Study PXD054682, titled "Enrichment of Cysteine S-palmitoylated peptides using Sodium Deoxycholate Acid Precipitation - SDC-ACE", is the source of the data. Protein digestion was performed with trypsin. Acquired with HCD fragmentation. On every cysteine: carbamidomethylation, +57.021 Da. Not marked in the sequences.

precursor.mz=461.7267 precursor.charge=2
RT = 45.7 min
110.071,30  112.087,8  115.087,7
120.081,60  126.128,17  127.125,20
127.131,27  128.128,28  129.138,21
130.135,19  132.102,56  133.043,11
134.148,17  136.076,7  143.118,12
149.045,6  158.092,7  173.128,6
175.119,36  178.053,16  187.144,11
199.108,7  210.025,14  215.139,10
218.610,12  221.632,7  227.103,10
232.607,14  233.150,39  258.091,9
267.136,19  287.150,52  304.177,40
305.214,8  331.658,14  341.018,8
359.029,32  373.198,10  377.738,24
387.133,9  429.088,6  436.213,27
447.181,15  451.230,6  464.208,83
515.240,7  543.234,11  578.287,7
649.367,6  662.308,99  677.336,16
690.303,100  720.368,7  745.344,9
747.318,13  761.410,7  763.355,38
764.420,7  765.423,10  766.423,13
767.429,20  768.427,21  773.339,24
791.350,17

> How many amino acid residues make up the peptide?
Residues: 7.

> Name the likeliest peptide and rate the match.
#1 FRCPETL [good, 85%]

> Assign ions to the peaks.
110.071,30 [n/a]  112.087,8 [imm R-NH3]  115.087,7 [n/a]
120.081,60 [imm F]  126.128,17 [n/a]  127.125,20 [n/a]
127.131,27 [n/a]  128.128,28 [n/a]  129.138,21 [n/a]
130.135,19 [n/a]  132.102,56 [y1]  133.043,11 [imm C(cam)]
134.148,17 [n/a]  136.076,7 [n/a]  143.118,12 [n/a]
149.045,6 [n/a]  158.092,7 [n/a]  173.128,6 [n/a]
175.119,36 [n/a]  178.053,16 [n/a]  187.144,11 [n/a]
199.108,7 [n/a]  210.025,14 [n/a]  215.139,10 [y2-H2O]
218.610,12 [n/a]  221.632,7 [n/a]  227.103,10 [n/a]
232.607,14 [n/a]  233.150,39 [y2]  258.091,9 [n/a]
267.136,19 [n/a]  287.150,52 [b2-NH3]  304.177,40 [b2]
305.214,8 [n/a]  331.658,14 [n/a]  341.018,8 [n/a]
359.029,32 [n/a]  373.198,10 [n/a]  377.738,24 [n/a]
387.133,9 [int. CPE]  429.088,6 [n/a]  436.213,27 [a3]
447.181,15 [b3-NH3]  451.230,6 [n/a]  464.208,83 [b3]
515.240,7 [n/a]  543.234,11 [int. RCPE]  578.287,7 [n/a]
649.367,6 [n/a]  662.308,99 [a5]  677.336,16 [n/a]
690.303,100 [b5]  720.368,7 [n/a]  745.344,9 [n/a]
747.318,13 [n/a]  761.410,7 [n/a]  763.355,38 [a6]
764.420,7 [n/a]  765.423,10 [n/a]  766.423,13 [n/a]
767.429,20 [n/a]  768.427,21 [n/a]  773.339,24 [b6-H2O]
791.350,17 [b6]

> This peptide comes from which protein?
Actin, alpha skeletal muscle (Acta1, P68134, Mus musculus), residues 257 to 263 (not unique: other genes encoding it, 4).

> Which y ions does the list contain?
y1 and y2.